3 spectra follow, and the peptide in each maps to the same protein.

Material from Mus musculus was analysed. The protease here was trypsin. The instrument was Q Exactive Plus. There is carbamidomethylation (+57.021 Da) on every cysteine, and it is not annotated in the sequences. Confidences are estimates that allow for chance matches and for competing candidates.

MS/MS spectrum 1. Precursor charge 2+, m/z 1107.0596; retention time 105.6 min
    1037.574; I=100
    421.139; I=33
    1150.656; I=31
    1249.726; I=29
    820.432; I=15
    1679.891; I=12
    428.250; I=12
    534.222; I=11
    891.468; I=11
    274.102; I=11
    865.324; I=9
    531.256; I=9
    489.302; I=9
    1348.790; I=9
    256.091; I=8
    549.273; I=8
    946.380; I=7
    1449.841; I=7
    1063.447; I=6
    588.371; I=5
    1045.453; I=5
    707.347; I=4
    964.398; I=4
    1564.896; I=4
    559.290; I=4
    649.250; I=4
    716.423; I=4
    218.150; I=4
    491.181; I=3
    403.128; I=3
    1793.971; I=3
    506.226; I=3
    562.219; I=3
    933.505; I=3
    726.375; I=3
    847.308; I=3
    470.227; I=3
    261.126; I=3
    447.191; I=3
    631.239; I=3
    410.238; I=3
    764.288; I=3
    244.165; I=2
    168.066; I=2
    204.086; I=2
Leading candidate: DSAM(ox)IDDTVVIPSHQVSALAK
Match confidence: 0.99
Fragment matches:
    1037.574; I=100 (y10)
    421.139; I=33 (b4)
    1150.656; I=31 (y11)
    1249.726; I=29 (y12)
    820.432; I=15 (unassigned)
    1679.891; I=12 (y16)
    428.250; I=12 (unassigned)
    534.222; I=11 (b5)
    891.468; I=11 (unassigned)
    274.102; I=11 (b3)
    865.324; I=9 (b8)
    531.256; I=9 (unassigned)
    489.302; I=9 (y5)
    1348.790; I=9 (y13)
    256.091; I=8 (b3-H2O)
    549.273; I=8 (unassigned)
    946.380; I=7 (b9-H2O)
    1449.841; I=7 (y14)
    1063.447; I=6 (b10)
    588.371; I=5 (y6)
    1045.453; I=5 (b10-H2O)
    707.347; I=4 (unassigned)
    964.398; I=4 (b9)
    1564.896; I=4 (unassigned)
    559.290; I=4 (unassigned)
    649.250; I=4 (b6)
    716.423; I=4 (y7)
    218.150; I=4 (y2)
    491.181; I=3 (M(ox)IDD internal)
    403.128; I=3 (b4-H2O)
    1793.971; I=3 (unassigned)
    506.226; I=3 (a5)
    562.219; I=3 (unassigned)
    933.505; I=3 (unassigned)
    726.375; I=3 (unassigned)
    847.308; I=3 (b8-H2O)
    470.227; I=3 (b5-CH4SO)
    261.126; I=3 (M(ox)I internal)
    447.191; I=3 (AM(ox)ID internal)
    631.239; I=3 (b6-H2O)
    410.238; I=3 (unassigned)
    764.288; I=3 (unassigned)
    244.165; I=2 (unassigned)
    168.066; I=2 (unassigned)
    204.086; I=2 (unassigned)

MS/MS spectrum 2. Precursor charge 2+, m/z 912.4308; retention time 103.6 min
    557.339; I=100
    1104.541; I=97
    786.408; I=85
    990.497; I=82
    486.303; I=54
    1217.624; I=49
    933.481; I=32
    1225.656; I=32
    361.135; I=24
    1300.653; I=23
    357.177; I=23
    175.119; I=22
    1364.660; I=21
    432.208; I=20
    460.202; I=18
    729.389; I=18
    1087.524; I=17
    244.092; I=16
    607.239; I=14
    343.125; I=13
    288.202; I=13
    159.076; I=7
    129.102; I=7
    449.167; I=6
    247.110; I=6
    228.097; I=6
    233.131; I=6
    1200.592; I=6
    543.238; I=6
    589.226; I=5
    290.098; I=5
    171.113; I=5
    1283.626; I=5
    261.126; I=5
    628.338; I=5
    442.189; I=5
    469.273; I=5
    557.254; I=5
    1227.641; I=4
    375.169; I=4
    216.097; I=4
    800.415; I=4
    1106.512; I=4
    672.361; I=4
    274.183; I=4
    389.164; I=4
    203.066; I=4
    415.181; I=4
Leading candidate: ASSDVM(ox)LNGFGGDAPTLR
Match confidence: 0.99
Fragment matches:
    557.339; I=100 (y5)
    1104.541; I=97 (y11)
    786.408; I=85 (y8)
    990.497; I=82 (y10)
    486.303; I=54 (y4)
    1217.624; I=49 (y12)
    933.481; I=32 (y9)
    1225.656; I=32 (unassigned)
    361.135; I=24 (b4)
    1300.653; I=23 (y13-CH4SO)
    357.177; I=23 (unassigned)
    175.119; I=22 (y1)
    1364.660; I=21 (y13)
    432.208; I=20 (a5)
    460.202; I=18 (b5)
    729.389; I=18 (y7)
    1087.524; I=17 (y11-NH3)
    244.092; I=16 (GDA internal)
    607.239; I=14 (b6)
    343.125; I=13 (b4-H2O)
    288.202; I=13 (y2)
    159.076; I=7 (b2)
    129.102; I=7 (unassigned)
    449.167; I=6 (SDVM(ox) internal)
    247.110; I=6 (VM(ox) internal)
    228.097; I=6 (b3-H2O)
    233.131; I=6 (M(ox)L-CO internal)
    1200.592; I=6 (y12-NH3)
    543.238; I=6 (b6-CH4SO)
    589.226; I=5 (b6-H2O)
    290.098; I=5 (SSD internal)
    171.113; I=5 (unassigned)
    1283.626; I=5 (unassigned)
    261.126; I=5 (M(ox)L internal)
    628.338; I=5 (unassigned)
    442.189; I=5 (b5-H2O)
    469.273; I=5 (y4-NH3)
    557.254; I=5 (unassigned)
    1227.641; I=4 (unassigned)
    375.169; I=4 (M(ox)LN internal)
    216.097; I=4 (unassigned)
    800.415; I=4 (unassigned)
    1106.512; I=4 (unassigned)
    672.361; I=4 (y6)
    274.183; I=4 (unassigned)
    389.164; I=4 (SSDV internal)
    203.066; I=4 (SD internal)
    415.181; I=4 (unassigned)

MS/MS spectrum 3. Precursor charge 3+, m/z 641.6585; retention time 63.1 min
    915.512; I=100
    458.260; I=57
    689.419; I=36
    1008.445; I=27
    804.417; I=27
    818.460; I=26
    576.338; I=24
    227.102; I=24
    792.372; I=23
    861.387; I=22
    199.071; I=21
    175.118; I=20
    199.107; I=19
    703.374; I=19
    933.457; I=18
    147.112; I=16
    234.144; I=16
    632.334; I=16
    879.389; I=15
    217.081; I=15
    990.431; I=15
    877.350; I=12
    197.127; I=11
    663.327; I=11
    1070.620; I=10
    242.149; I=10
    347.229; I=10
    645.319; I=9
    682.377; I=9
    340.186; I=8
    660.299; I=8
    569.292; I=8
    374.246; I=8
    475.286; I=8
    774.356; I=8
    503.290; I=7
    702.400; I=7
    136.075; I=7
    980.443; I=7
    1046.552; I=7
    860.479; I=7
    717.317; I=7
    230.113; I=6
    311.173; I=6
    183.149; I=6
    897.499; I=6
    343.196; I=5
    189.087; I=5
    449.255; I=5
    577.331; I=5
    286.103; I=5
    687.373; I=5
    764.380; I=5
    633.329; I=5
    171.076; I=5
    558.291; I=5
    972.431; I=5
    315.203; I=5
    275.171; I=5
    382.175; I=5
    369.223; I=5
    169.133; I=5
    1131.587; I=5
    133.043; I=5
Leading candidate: KVSSSSSESEPELTQLSK
Match confidence: 0.99
Fragment matches:
    915.512; I=100 (y8)
    458.260; I=57 (y8 2+)
    689.419; I=36 (y6)
    1008.445; I=27 (b10)
    804.417; I=27 (unassigned)
    818.460; I=26 (y7)
    576.338; I=24 (y5)
    227.102; I=24 (EP internal)
    792.372; I=23 (b8)
    861.387; I=22 (b9-H2O)
    199.071; I=21 (SE-H2O internal)
    175.118; I=20 (unassigned)
    199.107; I=19 (EP-CO internal)
    703.374; I=19 (unassigned)
    933.457; I=18 (unassigned)
    147.112; I=16 (y1)
    234.144; I=16 (y2)
    632.334; I=16 (unassigned)
    879.389; I=15 (unassigned)
    217.081; I=15 (SE internal)
    990.431; I=15 (b10-H2O)
    877.350; I=12 (unassigned)
    197.127; I=11 (unassigned)
    663.327; I=11 (b7)
    1070.620; I=10 (unassigned)
    242.149; I=10 (QL internal)
    347.229; I=10 (y3)
    645.319; I=9 (b7-H2O)
    682.377; I=9 (PELTQL internal)
    340.186; I=8 (PEL internal)
    660.299; I=8 (unassigned)
    569.292; I=8 (PELTQ internal)
    374.246; I=8 (unassigned)
    475.286; I=8 (y4)
    774.356; I=8 (b8-H2O)
    503.290; I=7 (unassigned)
    702.400; I=7 (unassigned)
    136.075; I=7 (unassigned)
    980.443; I=7 (unassigned)
    1046.552; I=7 (unassigned)
    860.479; I=7 (unassigned)
    717.317; I=7 (unassigned)
    230.113; I=6 (TQ internal)
    311.173; I=6 (unassigned)
    183.149; I=6 (unassigned)
    897.499; I=6 (y8-H2O)
    343.196; I=5 (LTQ internal)
    189.087; I=5 (SE-CO internal)
    449.255; I=5 (y8-H2O 2+)
    577.331; I=5 (unassigned)
    286.103; I=5 (unassigned)
    687.373; I=5 (unassigned)
    764.380; I=5 (a8)
    633.329; I=5 (unassigned)
    171.076; I=5 (unassigned)
    558.291; I=5 (b6-H2O)
    972.431; I=5 (unassigned)
    315.203; I=5 (b3)
    275.171; I=5 (unassigned)
    382.175; I=5 (unassigned)
    369.223; I=5 (unassigned)
    169.133; I=5 (unassigned)
    1131.587; I=5 (y10)
    133.043; I=5 (unassigned)
Apparently also in the isolation window: KMEDGVGCLETAEEAKR, charge 3, m/z 641.63; its peaks: y1 175.118, y4 503.290, y5 632.334, b6 660.299, y6 703.374, b7 717.317, y7 804.417, b8 877.350, y8 933.457, y9 1046.552

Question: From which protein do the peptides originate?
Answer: Ankyrin-2 (Ank2, Q8C8R3).